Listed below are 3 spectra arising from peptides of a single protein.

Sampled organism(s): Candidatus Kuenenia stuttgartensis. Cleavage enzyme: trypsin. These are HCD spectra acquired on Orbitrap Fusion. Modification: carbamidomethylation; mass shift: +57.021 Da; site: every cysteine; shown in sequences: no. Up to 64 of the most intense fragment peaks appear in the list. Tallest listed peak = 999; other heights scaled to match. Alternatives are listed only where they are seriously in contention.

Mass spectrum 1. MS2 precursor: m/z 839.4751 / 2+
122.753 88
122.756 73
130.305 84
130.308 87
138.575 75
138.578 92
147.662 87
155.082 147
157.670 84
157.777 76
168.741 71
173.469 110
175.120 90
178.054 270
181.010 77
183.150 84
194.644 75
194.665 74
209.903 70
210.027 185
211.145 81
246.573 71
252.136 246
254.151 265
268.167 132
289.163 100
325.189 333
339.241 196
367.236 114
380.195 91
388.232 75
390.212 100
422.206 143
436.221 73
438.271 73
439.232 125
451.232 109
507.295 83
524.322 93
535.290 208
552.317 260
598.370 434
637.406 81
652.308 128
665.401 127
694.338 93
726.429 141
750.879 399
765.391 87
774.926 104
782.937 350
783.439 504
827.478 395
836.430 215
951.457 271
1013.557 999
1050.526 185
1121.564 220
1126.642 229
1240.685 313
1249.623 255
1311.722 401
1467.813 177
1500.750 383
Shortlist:
1) IPGVANIWTQPIVNR, almost certain, 99%
Assignments: 155.082: int(PG), 175.120: y1, 183.150: a2, 211.145: b2, 254.151: int(PGV), 268.167: b3, 289.163: y2, 325.189: int(PGVA), 339.241: a4, 367.236: b4, 388.232: y3, 438.271: b5, 439.232: int(PGVAN), 524.322: a6, 535.290: b6-NH3, 552.317: b6, 598.370: y5, 637.406: a7, 665.401: b7, 726.429: y6, 782.937: y14^2+, 783.439: y14^2+ iso1, 827.478: y7, 1013.557: y8, 1126.642: y9, 1240.685: y10, 1311.722: y11, 1467.813: y13

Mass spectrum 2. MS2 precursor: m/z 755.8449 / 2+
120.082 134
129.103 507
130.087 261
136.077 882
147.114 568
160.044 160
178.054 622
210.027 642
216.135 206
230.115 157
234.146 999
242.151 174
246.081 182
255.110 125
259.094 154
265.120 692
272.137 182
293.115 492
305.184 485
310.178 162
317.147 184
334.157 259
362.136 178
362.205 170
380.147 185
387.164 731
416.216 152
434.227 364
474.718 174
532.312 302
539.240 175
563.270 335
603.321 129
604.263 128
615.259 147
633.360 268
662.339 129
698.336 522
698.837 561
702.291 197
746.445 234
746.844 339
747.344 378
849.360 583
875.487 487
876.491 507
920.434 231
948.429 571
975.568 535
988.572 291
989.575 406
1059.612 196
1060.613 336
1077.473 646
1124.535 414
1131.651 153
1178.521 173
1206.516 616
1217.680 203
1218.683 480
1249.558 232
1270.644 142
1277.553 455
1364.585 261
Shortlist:
1) DRDPMSFVEEASK, almost certain, 99%
Assignments: 120.082: Imm-F, 129.103: y1-H2O, 130.087: y1-NH3, 147.114: y1, 216.135: y2-H2O, 234.146: y2, 255.110: b2-NH3, 259.094: int(EE), 272.137: b2, 305.184: y3, 387.164: b3, 416.216: y4-H2O, 434.227: y4, 474.718: b8^2+, 539.240: b9^2+, 563.270: y5, 615.259: b5, 662.339: y6, 698.336: y12^2+, 698.837: y12^2+ iso1, 702.291: b6, 746.844: precursor-H2O^2+, 747.344: precursor-H2O^2+ iso1, 849.360: b7, 920.434: a8, 948.429: b8, 1077.473: b9, 1124.535: y10, 1178.521: a10, 1206.516: b10, 1249.558: a11, 1277.553: b11, 1364.585: b12

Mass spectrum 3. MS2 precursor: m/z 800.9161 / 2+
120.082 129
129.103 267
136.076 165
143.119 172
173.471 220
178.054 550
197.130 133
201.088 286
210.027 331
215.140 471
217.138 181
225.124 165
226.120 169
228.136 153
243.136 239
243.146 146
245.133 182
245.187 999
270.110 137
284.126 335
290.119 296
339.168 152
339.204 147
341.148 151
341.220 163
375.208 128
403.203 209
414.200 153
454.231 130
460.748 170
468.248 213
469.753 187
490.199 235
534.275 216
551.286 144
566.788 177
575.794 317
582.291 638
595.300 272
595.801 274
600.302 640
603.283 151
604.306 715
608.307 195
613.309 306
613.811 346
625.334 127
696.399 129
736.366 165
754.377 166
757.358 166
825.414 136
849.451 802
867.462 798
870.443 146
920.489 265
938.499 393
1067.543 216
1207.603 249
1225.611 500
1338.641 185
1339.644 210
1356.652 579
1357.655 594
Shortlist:
1) ELNKDPGIAETGMII, almost certain, 99%
Assignments: 201.088: int(AE), 215.140: a2, 217.138: int(MI-CO), 225.124: b2-H2O, 228.136: int(LN), 243.136: b2, 243.146: int(NK), 245.133: int(MI), 245.187: y2, 270.110: int(DPG), 290.119: int(TGM), 339.168: b3-H2O, 339.204: int(PGIA), 403.203: int(TGMI), 460.748: b9-H2O^2+, 468.248: b4-NH3, 469.753: b9^2+, 534.275: b10^2+, 575.794: b11-H2O^2+, 582.291: b5-H2O, 600.302: b5, 604.306: b12-H2O^2+, 613.309: b12^2+, 613.811: b12^2+ iso1, 736.366: b7-H2O, 754.377: b7, 849.451: b8-H2O, 867.462: b8, 920.489: b9-H2O, 938.499: b9, 1067.543: b10, 1207.603: b12-H2O, 1225.611: b12, 1338.641: b13-H2O, 1339.644: b13-H2O iso1, 1356.652: b13, 1357.655: b13 iso1

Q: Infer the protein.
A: Cobalt-zinc-cadmium resistance protein CzcA (czcA, Q1Q4X2, Kuenenia stuttgartiensis).

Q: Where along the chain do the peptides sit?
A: IPGVANIWTQPIVNR (670-684), DRDPMSFVEEASK (845-857), ELNKDPGIAETGMII (1055-1069).

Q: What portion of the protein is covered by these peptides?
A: The covered part amounts to 43 of 1069 residues (4%).